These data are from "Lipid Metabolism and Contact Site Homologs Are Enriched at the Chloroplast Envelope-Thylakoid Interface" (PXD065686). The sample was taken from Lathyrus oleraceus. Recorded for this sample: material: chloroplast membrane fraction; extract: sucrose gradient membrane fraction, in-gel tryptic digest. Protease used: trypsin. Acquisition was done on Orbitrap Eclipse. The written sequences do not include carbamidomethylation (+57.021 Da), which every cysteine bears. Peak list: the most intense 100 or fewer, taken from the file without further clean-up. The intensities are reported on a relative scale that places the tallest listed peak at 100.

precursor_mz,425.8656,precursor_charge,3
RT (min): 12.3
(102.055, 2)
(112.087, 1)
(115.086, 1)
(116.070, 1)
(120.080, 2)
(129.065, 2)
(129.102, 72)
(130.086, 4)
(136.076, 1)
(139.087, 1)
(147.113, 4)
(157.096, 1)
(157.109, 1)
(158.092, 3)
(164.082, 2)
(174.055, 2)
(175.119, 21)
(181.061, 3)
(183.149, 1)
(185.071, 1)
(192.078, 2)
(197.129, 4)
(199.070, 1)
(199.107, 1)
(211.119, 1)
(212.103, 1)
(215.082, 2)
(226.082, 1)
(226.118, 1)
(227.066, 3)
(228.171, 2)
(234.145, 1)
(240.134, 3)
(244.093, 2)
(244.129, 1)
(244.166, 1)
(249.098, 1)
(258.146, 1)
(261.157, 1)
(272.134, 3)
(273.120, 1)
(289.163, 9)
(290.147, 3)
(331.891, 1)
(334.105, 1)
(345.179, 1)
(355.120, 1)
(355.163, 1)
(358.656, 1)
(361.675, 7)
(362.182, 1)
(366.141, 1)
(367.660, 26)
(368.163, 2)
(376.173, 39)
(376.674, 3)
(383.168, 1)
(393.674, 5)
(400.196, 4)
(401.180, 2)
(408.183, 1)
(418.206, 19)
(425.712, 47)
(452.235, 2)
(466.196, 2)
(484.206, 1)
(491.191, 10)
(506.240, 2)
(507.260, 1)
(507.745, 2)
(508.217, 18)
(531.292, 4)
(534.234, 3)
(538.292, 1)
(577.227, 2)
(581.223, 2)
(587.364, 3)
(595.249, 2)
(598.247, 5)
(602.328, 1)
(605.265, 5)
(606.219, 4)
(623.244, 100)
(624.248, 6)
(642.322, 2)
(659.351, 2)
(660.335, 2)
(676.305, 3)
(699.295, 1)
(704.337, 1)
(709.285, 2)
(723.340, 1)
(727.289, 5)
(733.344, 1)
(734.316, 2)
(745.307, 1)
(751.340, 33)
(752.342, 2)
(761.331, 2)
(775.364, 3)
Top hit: EDQKDEIENR
Posterior probability: 99%
Could also be: -
Theoretical neutral mass: 1274.5739 Da
Explained intensity: 17%
Backbone bonds with an ion: 7 of 9
Order not shown by the fragments: E1-Q3
Marked peaks: 102.055 (a1); 112.087 (imm(R-NH3)); 157.109 (y1-H2O); 158.092 (y1-NH3); 175.119 (y1); 227.066 (b2-H2O); 272.134 (y2-NH3); 289.163 (y2); 355.120 (b3-H2O); 400.196 (y3-H2O); 401.180 (y3-NH3); 418.206 (y3); 452.235 (y7²⁺); 484.206 (b4-NH3); 507.260 (y8-H2O²⁺); 507.745 (y8-NH3²⁺); 531.292 (y4); 598.247 (b5-H2O); 642.322 (y5-H2O); 660.335 (y5); 727.289 (b6-H2O); 745.307 (b6); 775.364 (y6)